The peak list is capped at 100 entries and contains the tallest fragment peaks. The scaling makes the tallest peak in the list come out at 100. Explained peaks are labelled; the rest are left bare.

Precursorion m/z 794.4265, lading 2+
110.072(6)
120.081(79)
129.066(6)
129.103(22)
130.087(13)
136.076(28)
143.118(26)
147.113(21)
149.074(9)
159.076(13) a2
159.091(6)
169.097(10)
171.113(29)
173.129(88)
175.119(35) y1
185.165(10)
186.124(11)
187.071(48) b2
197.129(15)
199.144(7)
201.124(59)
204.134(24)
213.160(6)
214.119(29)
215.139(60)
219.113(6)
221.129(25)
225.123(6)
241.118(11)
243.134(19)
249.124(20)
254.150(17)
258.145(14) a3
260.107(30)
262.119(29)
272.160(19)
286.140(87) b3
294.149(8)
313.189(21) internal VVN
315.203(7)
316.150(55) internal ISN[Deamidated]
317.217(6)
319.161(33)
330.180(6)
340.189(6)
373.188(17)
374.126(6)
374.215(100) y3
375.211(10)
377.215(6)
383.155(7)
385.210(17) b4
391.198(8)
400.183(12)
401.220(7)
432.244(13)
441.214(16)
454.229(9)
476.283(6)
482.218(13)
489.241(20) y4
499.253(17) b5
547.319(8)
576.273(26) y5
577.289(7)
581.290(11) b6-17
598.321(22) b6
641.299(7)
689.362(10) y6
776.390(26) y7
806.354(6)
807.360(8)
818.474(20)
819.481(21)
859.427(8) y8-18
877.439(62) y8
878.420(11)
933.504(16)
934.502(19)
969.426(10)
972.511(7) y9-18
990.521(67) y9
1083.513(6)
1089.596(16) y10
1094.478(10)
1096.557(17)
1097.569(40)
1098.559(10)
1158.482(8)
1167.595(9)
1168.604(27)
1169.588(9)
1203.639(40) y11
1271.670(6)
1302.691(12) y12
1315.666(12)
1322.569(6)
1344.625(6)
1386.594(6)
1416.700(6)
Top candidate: DAVVNVITSISN[Deamidated]AQR (probable)
Monoisotopic mass: 1586.8264 Da | Mass error: +7.6 ppm | Intensity explained: 37% | Cleavages seen: 12 of 14 | Protein: Annexin (nex-1, G5EEA8) | Protein positions: 33-47 | Order not fixed by the main ion series: D1-A2, A13-Q14

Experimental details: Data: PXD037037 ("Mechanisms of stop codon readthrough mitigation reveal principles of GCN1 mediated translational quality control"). Species listed for the study: Caenorhabditis elegans and Homo sapiens. Digestion: trypsin. Mass spectrometer: Q Exactive HF. Fragmentation method: HCD.